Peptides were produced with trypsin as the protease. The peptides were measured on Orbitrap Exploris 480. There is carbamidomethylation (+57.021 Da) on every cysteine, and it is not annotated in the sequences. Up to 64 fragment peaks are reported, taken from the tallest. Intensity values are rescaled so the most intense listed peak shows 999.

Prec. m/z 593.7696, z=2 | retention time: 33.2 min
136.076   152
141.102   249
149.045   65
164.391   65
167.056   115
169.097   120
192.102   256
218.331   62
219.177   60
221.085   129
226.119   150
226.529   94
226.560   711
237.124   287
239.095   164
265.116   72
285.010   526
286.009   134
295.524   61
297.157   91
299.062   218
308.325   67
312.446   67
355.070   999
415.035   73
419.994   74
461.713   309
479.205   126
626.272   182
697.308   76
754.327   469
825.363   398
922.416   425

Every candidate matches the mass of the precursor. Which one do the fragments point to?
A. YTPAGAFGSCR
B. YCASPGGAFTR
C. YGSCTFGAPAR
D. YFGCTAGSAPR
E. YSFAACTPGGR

The peptide is YTPAGAFGSCR (A). Matches (b and y ions) = 8 for A, 0 for B, 0 for C, 0 for D and 0 for E.

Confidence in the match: 0.99
Fragment assignments:
m/z 136.08: imm. Y
m/z 226.12: internal-PAG
m/z 237.12: a2
m/z 265.12: b2
m/z 297.16: internal-PAGA
m/z 461.71: y9++
m/z 479.21: y4
m/z 626.27: y5
m/z 697.31: y6
m/z 754.33: y7
m/z 825.36: y8
m/z 922.42: y9